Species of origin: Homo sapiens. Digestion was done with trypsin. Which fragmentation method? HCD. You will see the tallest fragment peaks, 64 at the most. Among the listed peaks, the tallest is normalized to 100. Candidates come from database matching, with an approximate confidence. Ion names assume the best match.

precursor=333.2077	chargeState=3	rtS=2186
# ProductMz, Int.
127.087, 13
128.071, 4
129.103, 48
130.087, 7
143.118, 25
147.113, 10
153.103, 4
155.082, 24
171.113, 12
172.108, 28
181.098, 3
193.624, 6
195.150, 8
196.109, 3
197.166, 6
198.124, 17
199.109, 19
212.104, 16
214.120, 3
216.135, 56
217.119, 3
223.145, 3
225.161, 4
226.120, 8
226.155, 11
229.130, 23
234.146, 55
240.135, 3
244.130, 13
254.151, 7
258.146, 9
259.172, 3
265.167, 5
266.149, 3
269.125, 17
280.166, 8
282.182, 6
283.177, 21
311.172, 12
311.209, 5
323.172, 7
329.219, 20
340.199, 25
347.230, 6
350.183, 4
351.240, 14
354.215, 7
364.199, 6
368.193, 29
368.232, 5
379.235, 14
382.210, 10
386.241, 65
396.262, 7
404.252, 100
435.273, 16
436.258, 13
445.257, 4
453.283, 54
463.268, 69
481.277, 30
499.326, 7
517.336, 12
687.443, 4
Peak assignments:
m/z 127.087: a2
m/z 129.103: y1-H2O
m/z 130.087: y1-NH3
m/z 143.118: GL-CO internal
m/z 147.113: y1
m/z 155.082: b2
m/z 171.113: GL internal
m/z 193.624: y4-H2O²⁺
m/z 212.104: b3
m/z 214.120: GVG internal
m/z 216.135: y2-H2O
m/z 217.119: y2-NH3
m/z 234.146: y2
m/z 240.135: GIS-H2O internal
m/z 254.151: PGV internal
m/z 258.146: GIS internal
m/z 259.172: y5²⁺
m/z 283.177: a4
m/z 311.172: b4
m/z 329.219: y3-H2O
m/z 340.199: a5
m/z 347.230: y3
m/z 350.183: b5-H2O
m/z 368.193: b5
m/z 386.241: y4-H2O
m/z 404.252: y4
m/z 453.283: a6
m/z 463.268: b6-H2O
m/z 481.277: b6
m/z 499.326: y5-H2O
m/z 517.336: y5
m/z 687.443: y7
Top hit: GPGVGLLGISK [0.99]
Mods: none
Monoisotopic mass: 996.5968 Da
Explained intensity: 72%
Neutral mass: 996.601 Da
Order not shown by the fragments: G1-P2